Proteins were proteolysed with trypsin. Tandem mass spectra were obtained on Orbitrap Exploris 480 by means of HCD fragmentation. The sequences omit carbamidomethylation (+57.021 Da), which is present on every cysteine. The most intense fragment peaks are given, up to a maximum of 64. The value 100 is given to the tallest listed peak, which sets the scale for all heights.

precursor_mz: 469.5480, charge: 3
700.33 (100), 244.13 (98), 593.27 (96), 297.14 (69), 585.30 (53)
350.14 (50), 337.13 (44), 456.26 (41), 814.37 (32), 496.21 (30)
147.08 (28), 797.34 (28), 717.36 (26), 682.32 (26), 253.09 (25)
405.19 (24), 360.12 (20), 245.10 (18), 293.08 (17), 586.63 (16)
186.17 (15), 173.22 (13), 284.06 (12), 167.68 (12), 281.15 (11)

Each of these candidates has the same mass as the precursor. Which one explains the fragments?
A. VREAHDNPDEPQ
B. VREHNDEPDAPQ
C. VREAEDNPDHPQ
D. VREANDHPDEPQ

Final answer: C, VREAEDNPDHPQ. b and y ion matches: 3 for A, 2 for B, 9 for C and 3 for D.

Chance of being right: 0.99
Fragment ions:
y1 147.08
y2 244.13
internal-DH 253.09
y5++ 297.14
internal-PDH 350.14
b4 456.26
y4 496.21
b5 585.30
y5 593.27
b6-H2O 682.32
b6 700.33
b7-NH3 797.34
b7 814.37